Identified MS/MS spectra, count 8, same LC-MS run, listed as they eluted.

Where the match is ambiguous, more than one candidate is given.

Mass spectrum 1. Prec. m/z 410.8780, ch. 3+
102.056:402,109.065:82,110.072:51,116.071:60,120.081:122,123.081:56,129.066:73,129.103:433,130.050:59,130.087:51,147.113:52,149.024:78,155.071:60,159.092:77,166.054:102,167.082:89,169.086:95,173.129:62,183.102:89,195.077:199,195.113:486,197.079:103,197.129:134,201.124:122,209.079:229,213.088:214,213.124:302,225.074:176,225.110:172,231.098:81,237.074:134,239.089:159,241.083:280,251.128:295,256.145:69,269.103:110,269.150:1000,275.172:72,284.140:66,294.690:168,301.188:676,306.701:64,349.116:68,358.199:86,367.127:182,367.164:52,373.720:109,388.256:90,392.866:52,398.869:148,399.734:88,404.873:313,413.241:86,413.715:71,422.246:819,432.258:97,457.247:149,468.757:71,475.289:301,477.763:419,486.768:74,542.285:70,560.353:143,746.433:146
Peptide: EEEPWKREK (99%)
Fragment matches:
102.056:402 "a1",109.065:82 "?",110.072:51 "?",116.071:60 "?",120.081:122 "?",123.081:56 "?",129.066:73 "?",129.103:433 "y1-H2O",130.050:59 "?",130.087:51 "y1-NH3",147.113:52 "y1",149.024:78 "?",155.071:60 "?",159.092:77 "immonium W",166.054:102 "?",167.082:89 "?",169.086:95 "?",173.129:62 "?",183.102:89 "?",195.077:199 "?",195.113:486 "?",197.079:103 "?",197.129:134 "?",201.124:122 "?",209.079:229 "?",213.088:214 "?",213.124:302 "?",225.074:176 "?",225.110:172 "?",231.098:81 "a2",237.074:134 "?",239.089:159 "?",241.083:280 "b2-H2O",251.128:295 "?",256.145:69 "?",269.103:110 "?",269.150:1000 "?",275.172:72 "?",284.140:66 "?",294.690:168 "?",301.188:676 "?",306.701:64 "?",349.116:68 "?",358.199:86 "?",367.127:182 "?",367.164:52 "?",373.720:109 "y5++",388.256:90 "?",392.866:52 "?",398.869:148 "?",399.734:88 "?",404.873:313 "parent-H2O+++",413.241:86 "y6-H2O++",413.715:71 "?",422.246:819 "y6++",432.258:97 "y3",457.247:149 "?",468.757:71 "?",475.289:301 "?",477.763:419 "y7-H2O++",486.768:74 "y7++",542.285:70 "y8-H2O++",560.353:143 "y4",746.433:146 "y5"

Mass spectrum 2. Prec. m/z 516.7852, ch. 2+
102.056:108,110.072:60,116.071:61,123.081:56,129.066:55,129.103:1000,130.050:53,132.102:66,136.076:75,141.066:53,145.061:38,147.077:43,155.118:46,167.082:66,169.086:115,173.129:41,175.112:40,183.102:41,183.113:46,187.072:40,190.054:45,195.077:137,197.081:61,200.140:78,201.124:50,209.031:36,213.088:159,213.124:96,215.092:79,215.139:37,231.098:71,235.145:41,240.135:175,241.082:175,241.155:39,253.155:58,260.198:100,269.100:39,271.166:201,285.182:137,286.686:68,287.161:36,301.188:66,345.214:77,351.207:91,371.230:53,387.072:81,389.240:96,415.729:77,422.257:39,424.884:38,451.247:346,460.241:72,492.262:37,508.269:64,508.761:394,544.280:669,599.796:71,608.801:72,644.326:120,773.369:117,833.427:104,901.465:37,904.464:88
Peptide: KATVEDEKL (99%)
Fragment matches:
102.056:108 "immonium E",110.072:60 "?",116.071:61 "?",123.081:56 "?",129.066:55 "?",129.103:1000 "?",130.050:53 "?",132.102:66 "y1",136.076:75 "?",141.066:53 "?",145.061:38 "?",147.077:43 "?",155.118:46 "?",167.082:66 "?",169.086:115 "?",173.129:41 "?",175.112:40 "?",183.102:41 "?",183.113:46 "b2-NH3",187.072:40 "?",190.054:45 "?",195.077:137 "?",197.081:61 "?",200.140:78 "b2",201.124:50 "?",209.031:36 "?",213.088:159 "?",213.124:96 "?",215.092:79 "?",215.139:37 "?",231.098:71 "?",235.145:41 "?",240.135:175 "?",241.082:175 "?",241.155:39 "?",253.155:58 "?",260.198:100 "y2",269.100:39 "?",271.166:201 "?",285.182:137 "?",286.686:68 "?",287.161:36 "?",301.188:66 "b3",345.214:77 "?",351.207:91 "?",371.230:53 "y3-H2O",387.072:81 "?",389.240:96 "y3",415.729:77 "?",422.257:39 "?",424.884:38 "?",451.247:346 "?",460.241:72 "?",492.262:37 "?",508.269:64 "parent-NH3++",508.761:394 "?",544.280:669 "?",599.796:71 "?",608.801:72 "?",644.326:120 "b6",773.369:117 "b7",833.427:104 "y7",901.465:37 "b8",904.464:88 "y8"

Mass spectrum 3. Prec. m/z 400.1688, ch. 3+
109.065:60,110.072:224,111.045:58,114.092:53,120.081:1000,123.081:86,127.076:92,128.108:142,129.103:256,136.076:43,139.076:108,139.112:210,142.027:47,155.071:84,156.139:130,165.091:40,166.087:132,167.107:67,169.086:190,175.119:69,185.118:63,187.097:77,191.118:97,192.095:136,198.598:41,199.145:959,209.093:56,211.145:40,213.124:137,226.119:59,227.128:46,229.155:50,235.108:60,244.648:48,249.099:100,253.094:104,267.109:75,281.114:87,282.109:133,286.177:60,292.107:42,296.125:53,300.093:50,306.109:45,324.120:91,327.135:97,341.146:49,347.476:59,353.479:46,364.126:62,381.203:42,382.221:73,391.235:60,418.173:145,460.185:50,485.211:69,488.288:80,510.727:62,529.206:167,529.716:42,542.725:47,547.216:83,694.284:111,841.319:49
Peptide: NDKM[+15.9949]FEHDF (99%)
Fragment matches:
109.065:60 "?",110.072:224 "immonium H",111.045:58 "?",114.092:53 "?",120.081:1000 "immonium F",123.081:86 "?",127.076:92 "?",128.108:142 "?",129.103:256 "?",136.076:43 "?",139.076:108 "?",139.112:210 "?",142.027:47 "?",155.071:84 "?",156.139:130 "?",165.091:40 "?",166.087:132 "y1",167.107:67 "?",169.086:190 "?",175.119:69 "?",185.118:63 "?",187.097:77 "?",191.118:97 "?",192.095:136 "?",198.598:41 "?",199.145:959 "?",209.093:56 "?",211.145:40 "?",213.124:137 "?",226.119:59 "?",227.128:46 "?",229.155:50 "?",235.108:60 "?",244.648:48 "?",249.099:100 "?",253.094:104 "?",267.109:75 "?",281.114:87 "y2",282.109:133 "?",286.177:60 "?",292.107:42 "?",296.125:53 "?",300.093:50 "?",306.109:45 "?",324.120:91 "?",327.135:97 "?",341.146:49 "b3-NH3",347.476:59 "?",353.479:46 "?",364.126:62 "?",381.203:42 "?",382.221:73 "?",391.235:60 "?",418.173:145 "y3",460.185:50 "?",485.211:69 "y7++",488.288:80 "?",510.727:62 "y8-CH4SO++",529.206:167 "y4-H2O",529.716:42 "?",542.725:47 "y8++",547.216:83 "y4",694.284:111 "y5",841.319:49 "y6"

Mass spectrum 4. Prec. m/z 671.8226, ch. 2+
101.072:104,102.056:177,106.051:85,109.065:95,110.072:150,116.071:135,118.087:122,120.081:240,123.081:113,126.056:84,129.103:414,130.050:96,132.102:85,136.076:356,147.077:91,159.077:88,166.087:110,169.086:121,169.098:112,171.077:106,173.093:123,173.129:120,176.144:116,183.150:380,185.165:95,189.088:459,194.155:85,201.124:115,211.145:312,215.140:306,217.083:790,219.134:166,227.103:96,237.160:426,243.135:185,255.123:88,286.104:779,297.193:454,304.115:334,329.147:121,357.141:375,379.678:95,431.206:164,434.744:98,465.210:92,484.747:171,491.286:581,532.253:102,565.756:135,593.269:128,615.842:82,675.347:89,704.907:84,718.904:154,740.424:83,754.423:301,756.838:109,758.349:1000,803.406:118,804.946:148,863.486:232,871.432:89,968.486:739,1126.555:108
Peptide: SESAPLPETHQF (99%)
Fragment matches:
101.072:104 "immonium Q",102.056:177 "immonium E",106.051:85 "?",109.065:95 "?",110.072:150 "immonium H",116.071:135 "?",118.087:122 "?",120.081:240 "immonium F",123.081:113 "?",126.056:84 "?",129.103:414 "?",130.050:96 "?",132.102:85 "?",136.076:356 "?",147.077:91 "?",159.077:88 "internal-SA",166.087:110 "y1",169.086:121 "?",169.098:112 "internal-AP",171.077:106 "?",173.093:123 "?",173.129:120 "?",176.144:116 "?",183.150:380 "internal-PL-CO",185.165:95 "?",189.088:459 "a2",194.155:85 "?",201.124:115 "?",211.145:312 "internal-PL",215.140:306 "?",217.083:790 "b2",219.134:166 "?",227.103:96 "internal-PE",237.160:426 "?",243.135:185 "?",255.123:88 "?",286.104:779 "b3-H2O",297.193:454 "?",304.115:334 "b3",329.147:121 "?",357.141:375 "b4-H2O",379.678:95 "y6++",431.206:164 "y3",434.744:98 "?",465.210:92 "internal-PETH",484.747:171 "y8++",491.286:581 "?",532.253:102 "y4",565.756:135 "?",593.269:128 "internal-PETHQ",615.842:82 "?",675.347:89 "internal-PLPETH",704.907:84 "?",718.904:154 "?",740.424:83 "?",754.423:301 "?",756.838:109 "?",758.349:1000 "y6",803.406:118 "?",804.946:148 "?",863.486:232 "?",871.432:89 "y7",968.486:739 "y8",1126.555:108 "y10"

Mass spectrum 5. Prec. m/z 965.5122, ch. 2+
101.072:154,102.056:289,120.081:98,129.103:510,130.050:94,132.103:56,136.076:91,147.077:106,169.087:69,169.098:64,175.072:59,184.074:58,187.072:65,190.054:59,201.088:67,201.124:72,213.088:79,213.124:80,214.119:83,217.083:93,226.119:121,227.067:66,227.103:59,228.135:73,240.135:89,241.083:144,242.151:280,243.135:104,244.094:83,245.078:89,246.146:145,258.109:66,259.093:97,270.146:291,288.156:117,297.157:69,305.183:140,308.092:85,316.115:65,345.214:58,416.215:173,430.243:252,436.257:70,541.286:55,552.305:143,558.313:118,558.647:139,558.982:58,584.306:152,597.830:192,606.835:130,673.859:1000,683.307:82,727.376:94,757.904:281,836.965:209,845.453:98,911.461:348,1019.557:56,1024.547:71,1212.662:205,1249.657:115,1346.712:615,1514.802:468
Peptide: SSLQPAPPQLPSPAEPRSA (99%)
Fragment matches:
101.072:154 "immonium Q",102.056:289 "immonium E",120.081:98 "?",129.103:510 "?",130.050:94 "?",132.103:56 "?",136.076:91 "?",147.077:106 "a2",169.087:69 "?",169.098:64 "internal-PA",175.072:59 "b2",184.074:58 "?",187.072:65 "?",190.054:59 "?",201.088:67 "internal-AE",201.124:72 "internal-SL",213.088:79 "?",213.124:80 "?",214.119:83 "?",217.083:93 "?",226.119:121 "internal-QP",227.067:66 "?",227.103:59 "internal-EP",228.135:73 "?",240.135:89 "?",241.083:144 "?",242.151:280 "internal-LQ",243.135:104 "?",244.094:83 "?",245.078:89 "?",246.146:145 "?",258.109:66 "?",259.093:97 "?",270.146:291 "b3-H2O",288.156:117 "b3",297.157:69 "internal-QPA",305.183:140 "?",308.092:85 "?",316.115:65 "?",345.214:58 "?",416.215:173 "b4",430.243:252 "y4",436.257:70 "internal-PPQL",541.286:55 "?",552.305:143 "?",558.313:118 "?",558.647:139 "?",558.982:58 "?",584.306:152 "b6",597.830:192 "?",606.835:130 "?",673.859:1000 "y13++",683.307:82 "?",727.376:94 "y7",757.904:281 "y15++",836.965:209 "?",845.453:98 "?",911.461:348 "y9",1019.557:56 "b10",1024.547:71 "y10",1212.662:205 "?",1249.657:115 "y12",1346.712:615 "y13",1514.802:468 "y15"

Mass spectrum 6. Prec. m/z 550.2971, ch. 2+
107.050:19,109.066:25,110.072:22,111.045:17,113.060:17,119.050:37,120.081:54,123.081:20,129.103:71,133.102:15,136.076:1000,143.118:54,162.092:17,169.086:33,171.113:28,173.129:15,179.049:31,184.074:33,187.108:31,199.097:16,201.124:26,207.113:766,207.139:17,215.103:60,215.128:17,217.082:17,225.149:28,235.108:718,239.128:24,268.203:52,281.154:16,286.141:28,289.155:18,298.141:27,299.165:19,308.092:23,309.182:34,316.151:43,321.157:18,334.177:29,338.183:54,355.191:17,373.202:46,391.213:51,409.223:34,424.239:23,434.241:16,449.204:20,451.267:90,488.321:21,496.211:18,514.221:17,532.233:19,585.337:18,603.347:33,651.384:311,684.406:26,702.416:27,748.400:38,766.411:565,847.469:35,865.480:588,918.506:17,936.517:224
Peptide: YAVDTVLRY (99%)
Fragment matches:
107.050:19 "?",109.066:25 "?",110.072:22 "?",111.045:17 "?",113.060:17 "?",119.050:37 "?",120.081:54 "?",123.081:20 "?",129.103:71 "?",133.102:15 "?",136.076:1000 "immonium Y",143.118:54 "internal-AV-CO",162.092:17 "?",169.086:33 "?",171.113:28 "internal-AV",173.129:15 "internal-TV-CO",179.049:31 "?",184.074:33 "?",187.108:31 "internal-VD-CO",199.097:16 "?",201.124:26 "internal-TV",207.113:766 "a2",207.139:17 "?",215.103:60 "internal-VD",215.128:17 "?",217.082:17 "internal-DT",225.149:28 "?",235.108:718 "b2",239.128:24 "?",268.203:52 "?",281.154:16 "?",286.141:28 "internal-AVD",289.155:18 "?",298.141:27 "internal-VDT-H2O",299.165:19 "?",308.092:23 "?",309.182:34 "?",316.151:43 "internal-VDT",321.157:18 "y2-NH3",334.177:29 "b3",338.183:54 "y2",355.191:17 "?",373.202:46 "?",391.213:51 "?",409.223:34 "?",424.239:23 "y7-H2O++",434.241:16 "y3-NH3",449.204:20 "b4",451.267:90 "y3",488.321:21 "?",496.211:18 "?",514.221:17 "?",532.233:19 "?",585.337:18 "?",603.347:33 "?",651.384:311 "y5",684.406:26 "?",702.416:27 "?",748.400:38 "y6-H2O",766.411:565 "y6",847.469:35 "y7-H2O",865.480:588 "y7",918.506:17 "b8",936.517:224 "y8"

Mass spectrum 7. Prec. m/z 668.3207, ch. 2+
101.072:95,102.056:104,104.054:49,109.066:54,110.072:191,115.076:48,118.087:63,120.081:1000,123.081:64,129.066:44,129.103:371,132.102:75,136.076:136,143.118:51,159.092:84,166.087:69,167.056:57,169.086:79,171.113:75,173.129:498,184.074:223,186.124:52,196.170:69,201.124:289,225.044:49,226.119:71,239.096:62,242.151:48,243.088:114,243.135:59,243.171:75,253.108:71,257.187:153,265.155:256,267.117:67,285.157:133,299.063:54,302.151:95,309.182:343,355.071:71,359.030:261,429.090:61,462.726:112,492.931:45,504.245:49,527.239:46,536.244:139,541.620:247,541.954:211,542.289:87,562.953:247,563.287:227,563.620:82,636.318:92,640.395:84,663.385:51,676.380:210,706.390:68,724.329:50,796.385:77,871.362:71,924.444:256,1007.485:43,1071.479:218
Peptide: SILSHEEQM[+15.9949]FV (99%)
Fragment matches:
101.072:95 "immonium Q",102.056:104 "immonium E",104.054:49 "immonium M",109.066:54 "?",110.072:191 "immonium H",115.076:48 "?",118.087:63 "y1",120.081:1000 "immonium F",123.081:64 "?",129.066:44 "?",129.103:371 "?",132.102:75 "?",136.076:136 "?",143.118:51 "?",159.092:84 "?",166.087:69 "?",167.056:57 "?",169.086:79 "?",171.113:75 "?",173.129:498 "a2",184.074:223 "?",186.124:52 "?",196.170:69 "?",201.124:289 "b2",225.044:49 "?",226.119:71 "?",239.096:62 "?",242.151:48 "?",243.088:114 "?",243.135:59 "?",243.171:75 "?",253.108:71 "?",257.187:153 "?",265.155:256 "y2",267.117:67 "?",285.157:133 "?",299.063:54 "?",302.151:95 "?",309.182:343 "?",355.071:71 "?",359.030:261 "?",429.090:61 "?",462.726:112 "b8++",492.931:45 "?",504.245:49 "?",527.239:46 "b9-H2O++",536.244:139 "b9++",541.620:247 "?",541.954:211 "?",542.289:87 "?",562.953:247 "?",563.287:227 "?",563.620:82 "?",636.318:92 "parent-CH4SO++",640.395:84 "?",663.385:51 "?",676.380:210 "?",706.390:68 "?",724.329:50 "?",796.385:77 "b7",871.362:71 "?",924.444:256 "b8",1007.485:43 "b9-CH4SO",1071.479:218 "b9"

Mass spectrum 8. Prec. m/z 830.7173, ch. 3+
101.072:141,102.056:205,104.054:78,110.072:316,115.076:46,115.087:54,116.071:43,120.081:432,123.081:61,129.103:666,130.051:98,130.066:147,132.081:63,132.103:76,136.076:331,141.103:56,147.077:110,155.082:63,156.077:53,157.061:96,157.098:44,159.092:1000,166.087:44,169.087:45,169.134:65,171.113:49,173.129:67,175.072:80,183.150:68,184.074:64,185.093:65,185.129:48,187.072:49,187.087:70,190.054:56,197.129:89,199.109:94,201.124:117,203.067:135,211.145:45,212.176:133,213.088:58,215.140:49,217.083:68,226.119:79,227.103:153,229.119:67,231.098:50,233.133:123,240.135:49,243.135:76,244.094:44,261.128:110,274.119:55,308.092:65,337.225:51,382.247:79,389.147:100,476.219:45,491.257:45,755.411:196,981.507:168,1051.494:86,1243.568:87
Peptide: SDWSDSDQIKEAM[+15.9949]PEPFEHLL (90%)
Fragment matches:
101.072:141 "immonium Q",102.056:205 "immonium E",104.054:78 "immonium M",110.072:316 "immonium H",115.076:46 "?",115.087:54 "?",116.071:43 "?",120.081:432 "immonium F",123.081:61 "?",129.103:666 "?",130.051:98 "?",130.066:147 "?",132.081:63 "?",132.103:76 "y1",136.076:331 "?",141.103:56 "?",147.077:110 "?",155.082:63 "?",156.077:53 "?",157.061:96 "?",157.098:44 "?",159.092:1000 "immonium W",166.087:44 "?",169.087:45 "?",169.134:65 "?",171.113:49 "?",173.129:67 "?",175.072:80 "a2",183.150:68 "?",184.074:64 "?",185.093:65 "?",185.129:48 "?",187.072:49 "?",187.087:70 "?",190.054:56 "?",197.129:89 "?",199.109:94 "?",201.124:117 "?",203.067:135 "b2",211.145:45 "?",212.176:133 "?",213.088:58 "?",215.140:49 "?",217.083:68 "?",226.119:79 "?",227.103:153 "?",229.119:67 "?",231.098:50 "?",233.133:123 "?",240.135:49 "?",243.135:76 "?",244.094:44 "?",261.128:110 "?",274.119:55 "?",308.092:65 "?",337.225:51 "?",382.247:79 "y3",389.147:100 "b3",476.219:45 "internal-KEAM[+15.9949]",491.257:45 "y8++",755.411:196 "y6",981.507:168 "y8",1051.494:86 "y18++",1243.568:87 "?"

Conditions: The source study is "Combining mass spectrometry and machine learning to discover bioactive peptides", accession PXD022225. Derived from Mus musculus. Heat-stabilized tissue extracted with 0.5% acetic acid or 6 M urea, 10 kDa MWCO filtration, C8 StageTips, no reduction/alkylation; nano-LC C18 160 min gradient on Q Exactive/QE HF, top6 HCD DDA. Experimental condition: material: brain; strain: C57BL/KS; genotype: Lepr db/+; health: lean control; time: age 15 weeks. Which protease was used? None; the peptides were measured undigested. The technique used to fragment the peptides was HCD.